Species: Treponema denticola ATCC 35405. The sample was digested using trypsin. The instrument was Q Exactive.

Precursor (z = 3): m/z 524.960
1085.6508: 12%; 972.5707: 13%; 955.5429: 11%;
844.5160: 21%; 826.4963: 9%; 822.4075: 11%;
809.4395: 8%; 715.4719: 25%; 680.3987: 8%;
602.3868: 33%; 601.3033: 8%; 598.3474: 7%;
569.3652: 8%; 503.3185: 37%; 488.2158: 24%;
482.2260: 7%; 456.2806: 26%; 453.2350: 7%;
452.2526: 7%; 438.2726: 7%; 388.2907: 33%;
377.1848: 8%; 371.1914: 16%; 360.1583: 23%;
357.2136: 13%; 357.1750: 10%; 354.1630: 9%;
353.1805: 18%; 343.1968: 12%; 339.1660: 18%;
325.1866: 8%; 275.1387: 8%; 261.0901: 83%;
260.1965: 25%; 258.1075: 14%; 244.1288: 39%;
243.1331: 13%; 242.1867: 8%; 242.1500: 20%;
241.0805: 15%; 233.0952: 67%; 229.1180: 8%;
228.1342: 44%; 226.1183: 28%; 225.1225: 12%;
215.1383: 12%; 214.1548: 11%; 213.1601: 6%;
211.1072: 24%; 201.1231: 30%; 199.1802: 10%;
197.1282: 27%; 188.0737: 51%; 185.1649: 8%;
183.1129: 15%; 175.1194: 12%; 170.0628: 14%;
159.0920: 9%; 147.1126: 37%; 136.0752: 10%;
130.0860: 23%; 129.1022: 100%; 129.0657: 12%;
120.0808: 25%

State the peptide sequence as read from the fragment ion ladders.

The neutral mass of the precursor (m/z 524.960, 3+) is 1571.858 Da.

From the C-terminus, the y series, with water plus one proton (19.018) as its origin:
y1 147.1126: +128.0948 = K
y2 260.1965: +113.0839 = L/I
y3 388.2907: +128.0942 = K
y4 503.3185: +115.0278 = D
y5 602.3868: +99.0683 = V
y6 715.4719: +113.0851 = L/I
y7 844.5160: +129.0441 = E
y8 972.5707: +128.0547 = Q
y9 1085.6508: +113.0801 = L/I
What remains between the final y ion and the whole peptide (MH+)? 487.21 = residues not identified by this step

b ladder (N-terminus first), start = proton (1.007):
b2 261.0901: +260.0828 = a gap (could be E + M, in either order)
b3 360.1583: +99.0682 = V
b4 488.2158: +128.0575 = Q
b5 601.3033: +113.0875 = L/I

The steps fix [260.0828 Da]VQLQELVDKLK, where a mass stands for residues that they leave open. Leu and Ile weigh the same, so both are written L.

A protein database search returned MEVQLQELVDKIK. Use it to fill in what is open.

The gap of 260.0828 is ME, calculated 260.083.
Its calculated mass is 1571.859 Da, and the precursor gives 1571.858.

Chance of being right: 0.99
Matched peaks: {"129.1022": "y1-H2O", "130.0860": "y1-NH3", "147.1126": "y1", "233.0952": "a2", "242.1867": "y2-H2O", "260.1965": "y2", "261.0901": "b2", "339.1660": "internal EVQ-H2O", "343.1968": "internal VDK", "353.1805": "internal LQE-H2O", "357.1750": "internal EVQ", "357.2136": "internal DKI", "360.1583": "b3", "371.1914": "internal LQE", "388.2907": "y3", "456.2806": "internal LVDK", "488.2158": "b4", "503.3185": "y4", "601.3033": "b5", "602.3868": "y5", "715.4719": "y6", "826.4963": "y7-H2O", "844.5160": "y7", "955.5429": "y8-NH3", "972.5707": "y8", "1085.6508": "y9"}